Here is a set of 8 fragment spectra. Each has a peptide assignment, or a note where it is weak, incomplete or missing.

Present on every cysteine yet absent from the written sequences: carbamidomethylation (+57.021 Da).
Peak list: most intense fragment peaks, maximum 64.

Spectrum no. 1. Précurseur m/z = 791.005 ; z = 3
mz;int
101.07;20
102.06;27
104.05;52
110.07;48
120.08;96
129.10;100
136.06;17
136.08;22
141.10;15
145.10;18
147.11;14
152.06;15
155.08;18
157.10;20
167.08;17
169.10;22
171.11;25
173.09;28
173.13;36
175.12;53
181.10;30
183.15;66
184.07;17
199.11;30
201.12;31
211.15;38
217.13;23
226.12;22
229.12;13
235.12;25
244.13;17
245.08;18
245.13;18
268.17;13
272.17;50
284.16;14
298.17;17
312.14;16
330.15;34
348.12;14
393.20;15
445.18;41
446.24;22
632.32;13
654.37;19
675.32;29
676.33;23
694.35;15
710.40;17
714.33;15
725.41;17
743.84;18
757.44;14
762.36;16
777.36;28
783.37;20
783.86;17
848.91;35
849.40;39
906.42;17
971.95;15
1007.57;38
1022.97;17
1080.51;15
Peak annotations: [(175.12, "y1"), (446.24, "y4"), (330.15, "b3"), (245.13, "y2-17"), (393.20, "y8-98^2+"), (675.32, "y13-98^2+"), (743.84, "y14-98^2+"), (848.91, "y16-98^2+"), (906.42, "y17-98^2+"), (971.95, "y18-98^2+"), (312.14, "b3-18"), (348.12, "internal-TMD"), (445.18, "internal-PTMD"), (101.07, "imm Q"), (102.06, "imm E"), (104.05, "imm M"), (110.07, "imm H"), (136.08, "imm Y")]
Proposed sequence: MPTMDLPHGYSQEGGS[+79.9663]RPSSR with an M+1 precursor
Assignment confidence: 0.35

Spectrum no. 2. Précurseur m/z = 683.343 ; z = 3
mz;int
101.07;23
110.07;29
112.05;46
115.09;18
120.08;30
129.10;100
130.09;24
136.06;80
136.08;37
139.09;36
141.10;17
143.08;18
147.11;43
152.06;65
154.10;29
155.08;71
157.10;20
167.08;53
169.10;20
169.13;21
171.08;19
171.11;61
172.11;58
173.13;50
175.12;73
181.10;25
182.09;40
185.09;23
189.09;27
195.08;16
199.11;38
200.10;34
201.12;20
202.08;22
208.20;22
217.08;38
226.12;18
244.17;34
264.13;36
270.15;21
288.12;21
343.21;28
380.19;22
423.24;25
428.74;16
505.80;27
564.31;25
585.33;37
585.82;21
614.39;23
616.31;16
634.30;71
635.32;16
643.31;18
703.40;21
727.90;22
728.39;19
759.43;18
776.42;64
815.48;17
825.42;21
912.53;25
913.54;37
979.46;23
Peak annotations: [(147.11, "y1"), (614.39, "y5"), (825.42, "y15^2+"), (200.10, "b2"), (129.10, "y1-18"), (130.09, "y1-17"), (727.90, "y14-98^2+"), (776.42, "y15-98^2+"), (182.09, "b2-18"), (380.19, "b4-18"), (101.07, "a1"), (172.11, "a2")]
Proposed sequence: QAPTPPSSQSATIS[+79.9663]PEKLK with an M+1 precursor
Assignment confidence: 0.45
Close rivals: QAPTPPS[+79.9663]SQSATISPEKLK with an M+1 precursor, 0.15; QAPTPPSSQS[+79.9663]ATISPEKLK with an M+1 precursor, 0.10; QAPTPPSS[+79.9663]QSATISPEKLK with an M+1 precursor, 0.10

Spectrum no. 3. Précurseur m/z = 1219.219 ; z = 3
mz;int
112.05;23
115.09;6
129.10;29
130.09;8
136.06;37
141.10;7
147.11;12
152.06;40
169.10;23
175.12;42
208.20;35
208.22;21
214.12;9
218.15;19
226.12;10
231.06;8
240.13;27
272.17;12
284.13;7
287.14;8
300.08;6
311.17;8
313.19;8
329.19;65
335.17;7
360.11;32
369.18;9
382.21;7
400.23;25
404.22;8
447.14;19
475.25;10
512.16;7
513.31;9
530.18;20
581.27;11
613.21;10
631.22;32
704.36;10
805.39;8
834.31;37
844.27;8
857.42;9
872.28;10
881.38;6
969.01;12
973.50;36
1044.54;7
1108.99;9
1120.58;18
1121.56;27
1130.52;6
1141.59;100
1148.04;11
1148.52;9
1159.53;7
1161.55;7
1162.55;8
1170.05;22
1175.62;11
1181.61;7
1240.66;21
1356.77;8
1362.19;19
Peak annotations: [(147.11, "y1"), (218.15, "y2"), (404.22, "y4"), (475.25, "y5"), (704.36, "y7"), (805.39, "y8"), (973.50, "y10"), (1044.54, "y11"), (1141.59, "y12"), (1240.66, "y13"), (872.28, "b8"), (129.10, "y1-18"), (130.09, "y1-17"), (300.08, "b3-98"), (1108.99, "b23-98^2+"), (214.12, "internal-AAA"), (240.13, "internal-APA"), (287.14, "internal-TNA"), (311.17, "internal-APAA"), (369.18, "internal-PAAE"), (382.21, "internal-PAAAA")]
Proposed sequence: S[+79.9663]DDSTTNAPAAAAAS[+79.9663]PTPAAEKEVVPAPATTQAGEAK with an M+2 precursor
Assignment confidence: 0.25
Close rivals: S[+79.9663]DDSTTNAPAAAAASPT[+79.9663]PAAEKEVVPAPATTQAGEAK with an M+2 precursor, 0.15; SDDS[+79.9663]TTNAPAAAAAS[+79.9663]PTPAAEKEVVPAPATTQAGEAK with an M+2 precursor, 0.10; SDDS[+79.9663]TTNAPAAAAASPT[+79.9663]PAAEKEVVPAPATTQAGEAK with an M+2 precursor, 0.10

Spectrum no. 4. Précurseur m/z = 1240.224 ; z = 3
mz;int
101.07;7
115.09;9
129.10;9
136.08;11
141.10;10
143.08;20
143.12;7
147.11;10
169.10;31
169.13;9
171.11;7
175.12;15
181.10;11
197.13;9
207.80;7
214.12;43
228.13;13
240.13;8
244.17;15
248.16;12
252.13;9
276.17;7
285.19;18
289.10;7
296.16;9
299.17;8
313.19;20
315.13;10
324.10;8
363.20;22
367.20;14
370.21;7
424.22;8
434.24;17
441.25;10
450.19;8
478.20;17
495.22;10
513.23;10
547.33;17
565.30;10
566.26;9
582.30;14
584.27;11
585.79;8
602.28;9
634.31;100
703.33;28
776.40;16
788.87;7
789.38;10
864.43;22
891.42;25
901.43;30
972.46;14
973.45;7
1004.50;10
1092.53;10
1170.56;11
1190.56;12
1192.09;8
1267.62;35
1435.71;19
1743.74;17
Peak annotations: [(147.11, "y1"), (248.16, "y2"), (703.33, "y6"), (901.43, "y8"), (972.46, "y9"), (1170.56, "y11"), (585.79, "y11^2+"), (1267.62, "y12"), (634.31, "y12^2+"), (1435.71, "y14"), (602.28, "b7"), (129.10, "y1-18"), (1192.09, "y25-98^2+"), (240.13, "b3-18"), (513.23, "b6-18"), (584.27, "b7-18"), (214.12, "internal-AAA"), (296.16, "internal-PTP"), (367.20, "internal-APPT"), (565.30, "internal-PPTAPT")]
Proposed sequence: SLGDASAPATS[+79.9663]PTPDSGS[+79.9663]PVIAAAPAPPTAPTPNDETK with an M+2 precursor
Assignment confidence: 0.35
Close rivals: SLGDASAPATS[+79.9663]PT[+79.9663]PDSGSPVIAAAPAPPTAPTPNDETK with an M+2 precursor, 0.10; SLGDASAPATSPT[+79.9663]PDSGS[+79.9663]PVIAAAPAPPTAPTPNDETK with an M+2 precursor, 0.10; SLGDASAPATS[+79.9663]PTPDS[+79.9663]GSPVIAAAPAPPTAPTPNDETK with an M+2 precursor, 0.10

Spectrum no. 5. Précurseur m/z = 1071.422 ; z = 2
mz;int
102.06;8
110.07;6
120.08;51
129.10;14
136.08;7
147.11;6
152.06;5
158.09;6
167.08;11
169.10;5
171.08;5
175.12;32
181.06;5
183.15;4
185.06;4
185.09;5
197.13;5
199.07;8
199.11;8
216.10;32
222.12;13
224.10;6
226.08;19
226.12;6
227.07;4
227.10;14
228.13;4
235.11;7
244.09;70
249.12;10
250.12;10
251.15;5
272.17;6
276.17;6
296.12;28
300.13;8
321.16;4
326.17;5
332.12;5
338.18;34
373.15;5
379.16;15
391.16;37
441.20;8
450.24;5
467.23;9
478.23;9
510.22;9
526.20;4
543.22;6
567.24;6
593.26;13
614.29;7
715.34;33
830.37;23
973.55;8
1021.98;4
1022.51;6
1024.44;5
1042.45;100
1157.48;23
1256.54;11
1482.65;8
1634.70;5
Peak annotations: [(175.12, "y1"), (338.18, "y2"), (467.23, "y3"), (614.29, "y4"), (715.34, "y5"), (830.37, "y6"), (1042.45, "y8"), (1157.48, "y9"), (1256.54, "y10"), (1482.65, "y12"), (244.09, "b2"), (391.16, "b3"), (158.09, "y1-17"), (321.16, "y2-17"), (1024.44, "y8-18"), (226.08, "b2-18"), (227.07, "b2-17"), (373.15, "b3-18"), (216.10, "a2"), (199.11, "internal-PE-28"), (227.10, "internal-PE"), (249.12, "internal-FT"), (326.17, "internal-PEV"), (441.20, "internal-PEVD"), (102.06, "imm E"), (120.08, "imm F"), (136.08, "imm Y")]
Proposed sequence: NEFTS[+79.9663]PEVDPDDTFEYR with an M+1 precursor
Assignment confidence: 0.90
Close rivals: NEFT[+79.9663]SPEVDPDDTFEYR with an M+1 precursor, 0.10
Explained intensity: 67%

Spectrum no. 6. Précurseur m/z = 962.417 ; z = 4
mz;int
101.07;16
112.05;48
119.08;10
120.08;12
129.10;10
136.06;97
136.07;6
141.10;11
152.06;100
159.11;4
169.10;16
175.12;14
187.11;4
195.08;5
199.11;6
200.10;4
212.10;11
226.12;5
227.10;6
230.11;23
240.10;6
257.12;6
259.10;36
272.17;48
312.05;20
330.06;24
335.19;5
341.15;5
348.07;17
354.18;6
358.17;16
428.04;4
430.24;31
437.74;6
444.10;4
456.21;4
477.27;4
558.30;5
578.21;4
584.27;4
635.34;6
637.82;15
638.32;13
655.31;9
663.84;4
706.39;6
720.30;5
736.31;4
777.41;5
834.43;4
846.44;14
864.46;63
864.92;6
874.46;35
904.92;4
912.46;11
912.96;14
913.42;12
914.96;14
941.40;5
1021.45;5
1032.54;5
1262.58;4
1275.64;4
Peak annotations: [(335.19, "y3"), (477.27, "y5"), (635.34, "y7"), (706.39, "y8"), (777.41, "y9"), (874.46, "y10"), (437.74, "y10^2+"), (1032.54, "y12"), (1262.58, "y14"), (578.21, "b5"), (129.10, "y1-18"), (101.07, "imm Q")]
Proposed sequence: SDVEM[+15.9949]ADASAAQT[+79.9663]PAPESAAQTQQTDDASPAASAAATSK with an M+2 precursor
Assignment confidence: 0.35
Close rivals: SDVEM[+15.9949]ADAS[+79.9663]AAQTPAPESAAQTQQTDDASPAASAAATSK with an M+2 precursor, 0.15

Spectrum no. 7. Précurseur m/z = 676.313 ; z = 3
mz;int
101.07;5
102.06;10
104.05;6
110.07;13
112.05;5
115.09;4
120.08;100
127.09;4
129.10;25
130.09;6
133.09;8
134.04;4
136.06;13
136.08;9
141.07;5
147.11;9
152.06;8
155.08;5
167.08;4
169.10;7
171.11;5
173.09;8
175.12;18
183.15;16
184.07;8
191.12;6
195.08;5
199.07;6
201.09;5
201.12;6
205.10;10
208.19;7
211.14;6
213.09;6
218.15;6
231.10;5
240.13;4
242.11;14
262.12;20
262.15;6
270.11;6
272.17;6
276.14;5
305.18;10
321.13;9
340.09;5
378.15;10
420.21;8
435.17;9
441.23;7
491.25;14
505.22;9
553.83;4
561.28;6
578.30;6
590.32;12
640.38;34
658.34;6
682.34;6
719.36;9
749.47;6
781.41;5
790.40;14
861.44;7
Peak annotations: [(147.11, "y1"), (218.15, "y2"), (305.18, "y3"), (420.21, "y4"), (491.25, "y5"), (590.32, "y6"), (719.36, "y7"), (790.40, "y8"), (861.44, "y9"), (340.09, "b3"), (129.10, "y1-18"), (130.09, "y1-17"), (201.12, "y2-17"), (141.07, "b2-98"), (242.11, "b3-98"), (682.34, "b7-98"), (781.41, "b8-98"), (441.23, "internal-PITE"), (102.06, "imm E")]
Proposed sequence: S[+79.9663]ATPITEVADTAAEVADSAK
Assignment confidence: 0.50
Close rivals: SAT[+79.9663]PITEVADTAAEVADSAK, 0.40

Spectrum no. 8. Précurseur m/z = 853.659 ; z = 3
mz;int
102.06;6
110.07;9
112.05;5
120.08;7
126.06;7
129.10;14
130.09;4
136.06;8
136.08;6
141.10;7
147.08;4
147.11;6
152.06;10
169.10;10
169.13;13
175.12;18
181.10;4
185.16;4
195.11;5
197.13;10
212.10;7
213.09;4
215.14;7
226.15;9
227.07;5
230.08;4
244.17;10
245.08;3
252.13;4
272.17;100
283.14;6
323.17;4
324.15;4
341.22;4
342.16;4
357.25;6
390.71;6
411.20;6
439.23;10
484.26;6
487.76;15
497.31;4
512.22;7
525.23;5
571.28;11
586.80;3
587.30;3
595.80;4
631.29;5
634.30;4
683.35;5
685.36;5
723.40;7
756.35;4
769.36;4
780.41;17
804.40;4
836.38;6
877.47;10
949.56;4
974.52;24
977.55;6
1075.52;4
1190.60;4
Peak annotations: [(175.12, "y1"), (272.17, "y2"), (484.26, "y4"), (571.28, "y5"), (342.16, "b3"), (769.36, "b8"), (324.15, "b3-18"), (512.22, "b5-18"), (102.06, "imm E"), (110.07, "imm H"), (120.08, "imm F")]
Proposed sequence: GFHSTPAASGDEDS[+79.9663]DCCLSPDPR with an M+1 precursor
Assignment confidence: 0.60
Close rivals: GFHSTPAAS[+79.9663]GDEDSDCCLSPDPR with an M+1 precursor, 0.15; GFHSTPAASGDEDSDCCLS[+79.9663]PDPR with an M+1 precursor, 0.10

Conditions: Derived from Neurospora crassa. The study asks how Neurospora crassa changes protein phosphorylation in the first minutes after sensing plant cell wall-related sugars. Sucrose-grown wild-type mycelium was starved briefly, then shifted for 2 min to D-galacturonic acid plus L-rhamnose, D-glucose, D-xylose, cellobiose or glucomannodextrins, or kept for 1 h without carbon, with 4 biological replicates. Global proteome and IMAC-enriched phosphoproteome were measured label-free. The protease here was trypsin. The mass spectrometer used for acquisition was Q Exactive.